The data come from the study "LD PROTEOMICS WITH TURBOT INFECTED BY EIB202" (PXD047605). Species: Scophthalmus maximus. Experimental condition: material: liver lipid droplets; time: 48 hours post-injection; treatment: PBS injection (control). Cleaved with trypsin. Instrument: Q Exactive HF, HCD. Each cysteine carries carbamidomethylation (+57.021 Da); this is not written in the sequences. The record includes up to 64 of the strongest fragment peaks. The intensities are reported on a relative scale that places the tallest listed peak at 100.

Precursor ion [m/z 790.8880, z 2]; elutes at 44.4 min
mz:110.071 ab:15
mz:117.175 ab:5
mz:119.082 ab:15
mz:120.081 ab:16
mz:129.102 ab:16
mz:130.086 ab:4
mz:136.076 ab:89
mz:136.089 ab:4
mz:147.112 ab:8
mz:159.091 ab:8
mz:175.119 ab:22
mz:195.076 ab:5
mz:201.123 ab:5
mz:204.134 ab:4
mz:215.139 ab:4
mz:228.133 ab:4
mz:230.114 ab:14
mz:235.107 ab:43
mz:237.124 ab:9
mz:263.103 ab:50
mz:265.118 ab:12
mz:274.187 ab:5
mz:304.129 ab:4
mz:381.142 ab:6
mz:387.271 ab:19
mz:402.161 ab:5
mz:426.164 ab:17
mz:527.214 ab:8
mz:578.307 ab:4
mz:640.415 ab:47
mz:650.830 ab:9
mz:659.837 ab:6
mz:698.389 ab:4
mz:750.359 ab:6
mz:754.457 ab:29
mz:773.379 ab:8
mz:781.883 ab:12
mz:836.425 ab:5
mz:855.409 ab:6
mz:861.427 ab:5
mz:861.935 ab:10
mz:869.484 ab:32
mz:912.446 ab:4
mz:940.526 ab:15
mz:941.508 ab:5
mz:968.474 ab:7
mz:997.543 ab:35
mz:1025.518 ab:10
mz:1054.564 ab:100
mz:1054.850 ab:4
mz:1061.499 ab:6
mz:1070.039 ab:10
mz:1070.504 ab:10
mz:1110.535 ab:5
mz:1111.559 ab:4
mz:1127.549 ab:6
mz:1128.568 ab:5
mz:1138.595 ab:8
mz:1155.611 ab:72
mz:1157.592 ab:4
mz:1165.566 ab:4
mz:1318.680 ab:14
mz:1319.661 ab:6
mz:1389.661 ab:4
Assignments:
y1+ +R: 175.119
y2+ +V: 274.187
y3+ +L: 387.271
y6+ +PGV: 640.415
y7+ +N: 754.457
y8+ +D: 869.484
y9+ +A: 940.526
y10+ +G: 997.543
y11+ +G: 1054.564
y12+ +T: 1155.611
y12++: 578.307
y13+ +Y: 1318.680
y13++: 659.837
b2+ +DF: 263.103
b3+ +Y: 426.164
b4+ +T: 527.214
y12-NH3+: 1138.595
y13-H2O++: 650.830
a2+: 235.107
parent-H2O++: 781.883
int(YT-CO): 237.124
int(YT): 265.118
imm. F: 120.081
imm. Y: 136.076
Potential peptides:
1. DFYTGGADNPGVLVR - high
Modified residues: none
Molecular formula: C70H105N19O23
Calculated mass: 1579.7631 Da
Matched intensity: 72%